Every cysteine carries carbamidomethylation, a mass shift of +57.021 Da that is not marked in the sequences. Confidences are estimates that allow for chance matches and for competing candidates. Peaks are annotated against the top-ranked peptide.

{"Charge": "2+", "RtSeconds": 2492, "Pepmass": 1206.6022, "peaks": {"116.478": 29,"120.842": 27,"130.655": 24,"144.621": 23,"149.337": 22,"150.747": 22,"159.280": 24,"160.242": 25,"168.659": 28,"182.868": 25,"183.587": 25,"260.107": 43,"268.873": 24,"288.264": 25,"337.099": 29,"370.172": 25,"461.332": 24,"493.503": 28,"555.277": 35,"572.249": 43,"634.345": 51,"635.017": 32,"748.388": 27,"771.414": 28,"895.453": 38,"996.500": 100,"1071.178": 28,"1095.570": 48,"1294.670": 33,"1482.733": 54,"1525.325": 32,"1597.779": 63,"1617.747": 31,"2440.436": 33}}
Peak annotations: 996.500 -> y9+; 1482.733 -> y14+; 634.345 -> y6+; 1095.570 -> y10+; 260.107 -> GMA internal; 572.249 -> b6-H2O+; 895.453 -> y8+; 1294.670 -> y12+; 748.388 -> y7+
Possible peptides:
1. AMQSTALINGMAQVTFNSETAVK (90%)
Formula: C102H170N28O35S2 | Theoretical neutral mass: 2411.1825 Da | Error: +3.1 ppm | Backbone bonds with an ion: 7 of 22 | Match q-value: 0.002

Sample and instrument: enzyme=trypsin. Data acquired on Q Exactive.